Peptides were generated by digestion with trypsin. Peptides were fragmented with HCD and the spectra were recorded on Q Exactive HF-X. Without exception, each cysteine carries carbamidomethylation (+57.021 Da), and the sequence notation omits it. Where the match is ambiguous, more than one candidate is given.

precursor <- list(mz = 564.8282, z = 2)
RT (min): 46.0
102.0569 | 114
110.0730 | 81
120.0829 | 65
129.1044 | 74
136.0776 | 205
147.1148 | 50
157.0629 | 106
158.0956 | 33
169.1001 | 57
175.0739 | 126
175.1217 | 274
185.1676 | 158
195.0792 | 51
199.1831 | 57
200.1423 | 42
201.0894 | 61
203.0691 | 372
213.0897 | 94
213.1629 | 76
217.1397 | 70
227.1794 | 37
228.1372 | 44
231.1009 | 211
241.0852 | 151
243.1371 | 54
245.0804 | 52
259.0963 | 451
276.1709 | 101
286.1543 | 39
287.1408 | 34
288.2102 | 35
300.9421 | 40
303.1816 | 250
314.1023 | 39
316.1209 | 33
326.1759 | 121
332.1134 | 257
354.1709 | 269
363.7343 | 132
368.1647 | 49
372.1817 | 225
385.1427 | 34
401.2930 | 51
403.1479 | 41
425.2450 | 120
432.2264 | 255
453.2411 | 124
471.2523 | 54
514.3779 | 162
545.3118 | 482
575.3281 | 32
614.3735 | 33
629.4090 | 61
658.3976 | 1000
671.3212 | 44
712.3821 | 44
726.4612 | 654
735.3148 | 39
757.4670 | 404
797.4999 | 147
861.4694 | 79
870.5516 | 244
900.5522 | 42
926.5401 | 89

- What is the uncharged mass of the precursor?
  1127.642 Da = 2 × (m/z − 1.00728).

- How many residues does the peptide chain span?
  Residues: 9.

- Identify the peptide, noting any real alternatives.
  EELVLIEQR
Confidence: probable
Could also be: none

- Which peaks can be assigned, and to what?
  175.1217: y1
303.1816: y2
432.2264: y3
545.3118: y4
658.3976: y5
757.4670: y6
870.5516: y7
259.0963: b2
372.1817: b3
471.2523: b4
158.0956: y1-17
286.1543: y2-17
241.0852: b2-18
354.1709: b3-18
453.2411: b4-18
102.0569: a1
231.1009: a2
185.1676: internal LV-28
199.1831: internal LI-28
213.1629: internal LV
227.1794: internal LI
243.1371: internal EL

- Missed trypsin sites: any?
  No site was missed.